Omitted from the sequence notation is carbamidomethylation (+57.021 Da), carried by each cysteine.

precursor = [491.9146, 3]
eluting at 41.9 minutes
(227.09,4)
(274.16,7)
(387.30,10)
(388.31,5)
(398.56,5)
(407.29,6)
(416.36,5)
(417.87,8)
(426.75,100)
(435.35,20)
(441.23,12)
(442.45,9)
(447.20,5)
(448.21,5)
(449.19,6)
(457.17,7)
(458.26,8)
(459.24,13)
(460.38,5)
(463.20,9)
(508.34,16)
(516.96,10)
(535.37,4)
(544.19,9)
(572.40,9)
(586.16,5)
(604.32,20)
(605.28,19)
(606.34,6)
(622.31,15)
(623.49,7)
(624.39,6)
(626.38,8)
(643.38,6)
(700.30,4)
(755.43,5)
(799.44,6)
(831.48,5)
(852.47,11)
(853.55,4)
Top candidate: (pyro)-QTTQYPEANALVR (confidence 99%)
Formula: C64H100N18O22 | Calculated mass: 1472.7260 Da | Precursor error: -2.7 ppm | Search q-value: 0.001 | Residues whose order the peaks leave open: Q1-Q4, P6-E7, V12-R13
Annotation: y(8)^2 (435.35); y(11)-18^2 (622.31); y(4)-17 (441.23); y(8)-17 (852.47); y(9)^2 (516.96); y(3) (387.30); y(5) (572.40); b(10)^2 (544.19); y(6)-17 (626.38); y(4) (458.26); y(2) (274.16); y(6) (643.38); b(7)-18^2 (407.29); b(7)^2 (416.36); y(7)-17 (755.43); b(7) (831.48); b(10)-18^2 (535.37); y(8)-17 iso1 (853.55)

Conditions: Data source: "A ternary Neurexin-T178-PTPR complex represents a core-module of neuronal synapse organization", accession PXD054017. Species listed for the study: Mus musculus and Rattus norvegicus. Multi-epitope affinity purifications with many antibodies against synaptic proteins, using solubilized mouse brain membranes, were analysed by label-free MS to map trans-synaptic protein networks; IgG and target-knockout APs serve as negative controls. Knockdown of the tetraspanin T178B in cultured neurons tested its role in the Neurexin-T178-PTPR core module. Experimental condition: material: brain membrane fraction; treatment: control IgG affinity purification; method: Orbitrap Elite, CID top10. Cleaved with trypsin. MS/MS fragmentation: CID. Fragment masses are of low resolution, good to about 0.5 m/z.